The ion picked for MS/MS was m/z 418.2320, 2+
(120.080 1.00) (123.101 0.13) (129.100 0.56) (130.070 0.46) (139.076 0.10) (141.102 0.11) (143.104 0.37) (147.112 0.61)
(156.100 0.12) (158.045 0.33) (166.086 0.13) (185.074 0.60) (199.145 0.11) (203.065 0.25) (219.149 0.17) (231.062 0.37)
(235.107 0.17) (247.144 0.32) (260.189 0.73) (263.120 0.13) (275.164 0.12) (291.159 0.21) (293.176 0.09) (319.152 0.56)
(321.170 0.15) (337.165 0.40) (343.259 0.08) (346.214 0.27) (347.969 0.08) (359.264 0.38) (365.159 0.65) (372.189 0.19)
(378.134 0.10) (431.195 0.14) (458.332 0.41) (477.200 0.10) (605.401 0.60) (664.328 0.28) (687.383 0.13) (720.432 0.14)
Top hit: N[Deamidated]DFVVLK (prob. 99%)
Modified residues: deamidation on N1 | Molecular formula: C39H62N8O12 | Calculated mass: 834.4487 Da | Mass error: +0.9 ppm | Explained intensity: 36% | Bonds covered: 5 of 6 | Precursor neutral mass: 834.449 Da
Ions assigned: y1 = 147.11, y3 = 359.26, y4 = 458.33, y5 = 605.40, y6 = 720.43, b2 = 231.06, b3 = 378.13, b4 = 477.20, a2 = 203.07, internal-FVV = 346.21, immonium F = 120.08

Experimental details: Proteolysis was carried out with trypsin.